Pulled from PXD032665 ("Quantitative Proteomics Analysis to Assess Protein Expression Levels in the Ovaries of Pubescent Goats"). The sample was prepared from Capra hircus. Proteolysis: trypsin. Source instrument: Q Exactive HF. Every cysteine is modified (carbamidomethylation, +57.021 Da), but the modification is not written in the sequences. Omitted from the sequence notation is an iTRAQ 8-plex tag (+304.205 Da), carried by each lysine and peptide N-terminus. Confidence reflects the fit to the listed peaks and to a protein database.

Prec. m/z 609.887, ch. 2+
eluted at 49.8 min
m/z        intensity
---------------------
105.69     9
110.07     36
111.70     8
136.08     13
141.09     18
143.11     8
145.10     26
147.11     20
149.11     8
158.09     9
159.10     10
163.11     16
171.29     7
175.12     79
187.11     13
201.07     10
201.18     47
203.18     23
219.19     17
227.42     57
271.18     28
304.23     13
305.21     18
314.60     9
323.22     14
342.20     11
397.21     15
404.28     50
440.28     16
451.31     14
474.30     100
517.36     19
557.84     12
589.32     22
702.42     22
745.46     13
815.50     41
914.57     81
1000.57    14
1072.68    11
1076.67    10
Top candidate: VLIDSVLR (almost certain)
Calculated monoisotopic mass: 1217.7650 Da
Matched intensity: 43%
Backbone bonds with an ion: 5 of 7
Organism: Capra hircus
Precursor neutral mass: 1217.759 Da
Stretches of unproven order: S5-L7
Marked peaks: 158.09 y1-NH3, 175.12 y1, 271.18 y2-NH3, 305.21 intact tag, 342.20 LID internal, 404.28 b1, 474.30 y4, 517.36 b2, 589.32 y5, 702.42 y6, 745.46 b4, 815.50 y7